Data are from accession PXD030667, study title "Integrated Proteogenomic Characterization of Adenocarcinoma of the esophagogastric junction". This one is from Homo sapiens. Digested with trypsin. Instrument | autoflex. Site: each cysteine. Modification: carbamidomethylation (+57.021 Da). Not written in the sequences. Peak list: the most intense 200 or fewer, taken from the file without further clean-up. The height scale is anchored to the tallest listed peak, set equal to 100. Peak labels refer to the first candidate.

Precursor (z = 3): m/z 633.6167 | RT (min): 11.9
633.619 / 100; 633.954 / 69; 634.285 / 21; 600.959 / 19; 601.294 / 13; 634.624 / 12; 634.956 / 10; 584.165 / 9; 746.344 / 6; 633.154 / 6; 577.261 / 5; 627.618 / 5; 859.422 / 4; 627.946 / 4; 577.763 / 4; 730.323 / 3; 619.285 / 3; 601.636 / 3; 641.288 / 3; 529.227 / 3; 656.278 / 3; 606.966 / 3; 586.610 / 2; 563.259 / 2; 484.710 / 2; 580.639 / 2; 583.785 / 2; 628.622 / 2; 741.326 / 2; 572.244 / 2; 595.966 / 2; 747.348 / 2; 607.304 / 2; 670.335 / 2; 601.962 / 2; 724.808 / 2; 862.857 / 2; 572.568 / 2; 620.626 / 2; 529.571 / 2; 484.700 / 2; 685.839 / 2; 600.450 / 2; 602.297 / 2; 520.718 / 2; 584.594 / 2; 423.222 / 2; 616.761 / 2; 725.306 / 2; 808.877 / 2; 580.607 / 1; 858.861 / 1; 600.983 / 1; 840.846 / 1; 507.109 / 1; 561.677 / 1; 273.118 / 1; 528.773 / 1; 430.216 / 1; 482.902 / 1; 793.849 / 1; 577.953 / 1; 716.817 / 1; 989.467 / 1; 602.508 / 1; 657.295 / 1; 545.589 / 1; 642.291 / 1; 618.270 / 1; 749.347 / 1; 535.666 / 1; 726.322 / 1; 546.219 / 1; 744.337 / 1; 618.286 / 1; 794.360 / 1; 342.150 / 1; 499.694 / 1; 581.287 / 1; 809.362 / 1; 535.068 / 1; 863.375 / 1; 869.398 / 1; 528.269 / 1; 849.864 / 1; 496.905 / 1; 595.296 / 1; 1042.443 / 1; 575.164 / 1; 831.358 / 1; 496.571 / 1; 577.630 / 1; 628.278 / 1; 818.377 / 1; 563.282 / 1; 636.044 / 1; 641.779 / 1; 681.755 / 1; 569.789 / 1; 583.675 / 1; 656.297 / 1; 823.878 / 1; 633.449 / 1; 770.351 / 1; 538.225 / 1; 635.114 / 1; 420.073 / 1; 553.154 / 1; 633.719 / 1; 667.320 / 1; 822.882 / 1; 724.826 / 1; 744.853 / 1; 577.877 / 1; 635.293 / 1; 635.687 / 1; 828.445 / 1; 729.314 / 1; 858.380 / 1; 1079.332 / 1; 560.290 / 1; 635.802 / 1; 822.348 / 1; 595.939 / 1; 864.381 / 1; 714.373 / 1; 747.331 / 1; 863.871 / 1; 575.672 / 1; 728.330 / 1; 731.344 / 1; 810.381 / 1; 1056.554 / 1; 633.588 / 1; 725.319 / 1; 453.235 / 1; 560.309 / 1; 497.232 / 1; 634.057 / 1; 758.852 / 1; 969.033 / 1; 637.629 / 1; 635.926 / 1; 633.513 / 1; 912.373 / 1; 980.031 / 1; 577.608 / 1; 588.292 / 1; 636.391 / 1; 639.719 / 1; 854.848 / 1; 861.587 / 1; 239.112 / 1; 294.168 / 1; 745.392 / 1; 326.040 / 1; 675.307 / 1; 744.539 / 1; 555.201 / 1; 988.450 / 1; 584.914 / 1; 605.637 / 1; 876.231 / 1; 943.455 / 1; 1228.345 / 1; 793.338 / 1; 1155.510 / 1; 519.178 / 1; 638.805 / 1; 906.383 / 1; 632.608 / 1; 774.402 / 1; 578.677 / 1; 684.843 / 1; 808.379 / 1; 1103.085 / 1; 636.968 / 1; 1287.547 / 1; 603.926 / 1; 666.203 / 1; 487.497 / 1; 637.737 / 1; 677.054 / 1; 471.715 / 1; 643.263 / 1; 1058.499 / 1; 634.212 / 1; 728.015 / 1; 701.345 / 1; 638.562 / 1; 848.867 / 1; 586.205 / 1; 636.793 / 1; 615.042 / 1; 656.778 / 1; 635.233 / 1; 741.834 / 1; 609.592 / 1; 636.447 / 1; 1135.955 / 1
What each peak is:
618.286	y5
746.344	y6
859.422	y7
430.216	y7++
988.450	y8
656.297	y10++
724.826	y11++
793.338	y12++
572.244	y13+++
588.292	b5
520.718	b8++
577.261	b9++
641.288	b10++
741.326	b12++
862.857	b14++
273.118	y2-NH3
529.227	y4-H2O
728.330	y6-H2O
729.314	y6-NH3
808.877	y13-H3PO4++
848.867	y13-H2O++
528.269	b9-H3PO4++
560.290	a5
600.959	parent-H3PO4+++
627.618	parent-H2O+++
633.619	parent+++
528.773	b9-H3PO4++ isotope
577.763	b9++ isotope
601.294	parent-H3PO4+++ isotope
633.954	parent+++ isotope
634.285	parent+++ 2nd isotope
634.624	parent+++ 3rd isotope
741.834	b12++ isotope
747.348	y6 isotope
Peptide call: ALEHHRS(ph)EIQAEQDR
Conf.: 99%
Alternative assignments: none
Formula: C74H120N27O30P
Bonds covered: 10 of 14
Protein: MICOS complex subunit MIC60 (IMMT, Q16891)
Location: 452-466
Taxon: Homo sapiens
Measured neutral mass: 1897.828 Da